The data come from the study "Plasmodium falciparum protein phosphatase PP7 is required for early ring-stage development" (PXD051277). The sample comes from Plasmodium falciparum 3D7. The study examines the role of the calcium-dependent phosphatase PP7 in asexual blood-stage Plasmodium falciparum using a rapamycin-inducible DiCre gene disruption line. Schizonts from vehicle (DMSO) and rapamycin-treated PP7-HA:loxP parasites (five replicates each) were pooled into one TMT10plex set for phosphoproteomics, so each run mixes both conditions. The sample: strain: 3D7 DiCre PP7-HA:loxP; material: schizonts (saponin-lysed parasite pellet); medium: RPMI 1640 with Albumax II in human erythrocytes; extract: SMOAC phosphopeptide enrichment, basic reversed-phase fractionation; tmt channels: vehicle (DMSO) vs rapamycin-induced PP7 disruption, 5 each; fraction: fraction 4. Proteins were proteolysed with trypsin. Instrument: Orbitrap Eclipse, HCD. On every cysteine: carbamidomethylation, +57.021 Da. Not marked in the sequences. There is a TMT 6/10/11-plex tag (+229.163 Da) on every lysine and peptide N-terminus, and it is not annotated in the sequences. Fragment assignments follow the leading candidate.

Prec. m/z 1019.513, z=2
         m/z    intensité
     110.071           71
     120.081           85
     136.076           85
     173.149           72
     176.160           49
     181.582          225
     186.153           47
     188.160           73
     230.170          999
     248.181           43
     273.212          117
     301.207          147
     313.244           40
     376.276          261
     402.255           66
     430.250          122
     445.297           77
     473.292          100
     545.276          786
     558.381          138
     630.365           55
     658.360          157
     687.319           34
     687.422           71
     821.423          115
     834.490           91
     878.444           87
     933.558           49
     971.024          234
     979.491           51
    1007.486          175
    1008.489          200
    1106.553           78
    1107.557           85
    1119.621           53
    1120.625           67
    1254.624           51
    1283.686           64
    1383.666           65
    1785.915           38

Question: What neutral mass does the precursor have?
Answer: Take the m/z, subtract 1.00728, multiply what remains by 2, and you get 2037.011 Da.

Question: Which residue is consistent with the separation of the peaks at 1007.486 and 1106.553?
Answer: Measured gap 99.067 versus residue mass 99.068: a match to valine (V).

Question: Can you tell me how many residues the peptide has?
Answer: 13 amino acid residues.

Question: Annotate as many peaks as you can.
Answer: F immonium = 120.08, Y immonium = 136.08, tag ion = 230.17, a(1) = 273.21, b(1) = 301.21, y(1) = 376.28, a(2) = 402.26, b(2) = 430.25, y(2)-H3PO4 = 445.30, b(3) = 545.28, y(3)-H3PO4 = 558.38, a(4) = 630.37, b(4) = 658.36, y(4)-H3PO4 = 687.42, b(5) = 821.42, y(5)-H3PO4 = 834.49, b(6) = 878.44, y(6)-H3PO4 = 933.56, a(7) = 979.49, b(7) = 1007.49, b(7) isotope = 1008.49, b(8) = 1106.55, b(8) isotope = 1107.56, y(8)-H3PO4 = 1119.62, y(8)-H3PO4 isotope = 1120.63

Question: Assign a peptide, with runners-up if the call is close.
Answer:
  AEDIYGEVFEIS(+79.97)K | confident